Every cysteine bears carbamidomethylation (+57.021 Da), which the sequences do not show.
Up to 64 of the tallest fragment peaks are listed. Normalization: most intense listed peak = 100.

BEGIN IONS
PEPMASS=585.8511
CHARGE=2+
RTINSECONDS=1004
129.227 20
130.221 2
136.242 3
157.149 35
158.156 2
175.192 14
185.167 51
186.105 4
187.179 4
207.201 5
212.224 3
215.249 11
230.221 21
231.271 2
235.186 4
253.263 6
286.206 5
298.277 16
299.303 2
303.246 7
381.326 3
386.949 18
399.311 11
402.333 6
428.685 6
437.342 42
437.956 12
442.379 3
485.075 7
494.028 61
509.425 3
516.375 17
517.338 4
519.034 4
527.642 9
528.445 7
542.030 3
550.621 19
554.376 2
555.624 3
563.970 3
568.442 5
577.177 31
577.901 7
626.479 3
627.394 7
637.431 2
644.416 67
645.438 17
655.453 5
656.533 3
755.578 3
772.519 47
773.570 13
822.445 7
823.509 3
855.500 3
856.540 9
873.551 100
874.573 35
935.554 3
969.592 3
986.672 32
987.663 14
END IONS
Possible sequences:
1. ALITKQNVQR | 0.60
2. none of these | 0.40
Neutral mass: 1169.688 Da
Fragment assignments: nothing assigned

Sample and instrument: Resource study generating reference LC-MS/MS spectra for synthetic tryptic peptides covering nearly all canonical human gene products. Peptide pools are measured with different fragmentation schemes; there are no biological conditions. Experimental condition: run type: standard. Tandem mass spectra were obtained by HCD. The peptides are synthetic standards.